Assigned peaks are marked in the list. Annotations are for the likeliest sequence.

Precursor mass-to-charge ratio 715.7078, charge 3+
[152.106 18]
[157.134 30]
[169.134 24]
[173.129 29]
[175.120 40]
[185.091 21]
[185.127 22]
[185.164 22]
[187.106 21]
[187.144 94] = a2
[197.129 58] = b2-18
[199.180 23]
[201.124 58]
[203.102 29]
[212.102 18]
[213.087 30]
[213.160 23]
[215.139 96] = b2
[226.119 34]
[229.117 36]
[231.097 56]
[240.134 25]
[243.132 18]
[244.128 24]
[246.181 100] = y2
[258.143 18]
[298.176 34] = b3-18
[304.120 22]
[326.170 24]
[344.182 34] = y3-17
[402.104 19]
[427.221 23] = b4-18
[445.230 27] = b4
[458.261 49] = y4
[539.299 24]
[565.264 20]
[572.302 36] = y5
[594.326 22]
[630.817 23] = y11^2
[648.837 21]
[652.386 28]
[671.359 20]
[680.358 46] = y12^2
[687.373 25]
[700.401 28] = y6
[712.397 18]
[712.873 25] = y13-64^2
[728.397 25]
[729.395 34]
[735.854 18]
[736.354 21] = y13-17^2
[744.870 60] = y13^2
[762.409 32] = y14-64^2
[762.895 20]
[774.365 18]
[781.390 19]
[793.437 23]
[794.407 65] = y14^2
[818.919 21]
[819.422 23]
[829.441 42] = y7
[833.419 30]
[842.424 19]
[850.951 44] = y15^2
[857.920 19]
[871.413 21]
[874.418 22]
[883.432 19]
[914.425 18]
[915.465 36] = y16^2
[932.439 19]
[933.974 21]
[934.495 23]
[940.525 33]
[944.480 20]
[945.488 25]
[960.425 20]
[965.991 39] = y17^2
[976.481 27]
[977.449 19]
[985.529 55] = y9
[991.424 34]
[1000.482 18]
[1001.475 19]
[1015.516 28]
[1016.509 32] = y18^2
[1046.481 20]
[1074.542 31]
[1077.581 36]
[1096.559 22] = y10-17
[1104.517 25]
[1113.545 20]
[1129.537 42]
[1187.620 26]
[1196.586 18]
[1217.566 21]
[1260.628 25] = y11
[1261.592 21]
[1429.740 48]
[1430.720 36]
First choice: LTTELVEVM(ox)QGVEKNPDVK (confidence 99%)
Mods: oxidation on M9 | Cleavages seen: 14 of 18 | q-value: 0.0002

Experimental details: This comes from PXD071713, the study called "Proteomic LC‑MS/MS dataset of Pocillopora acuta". Species sampled: Pocillopora acuta. Recorded for this sample: material: whole larvae (pool of 10); time: stage 4 settler. The digestion used trypsin. Tandem mass spectra were obtained on Q Exactive HF by means of HCD fragmentation.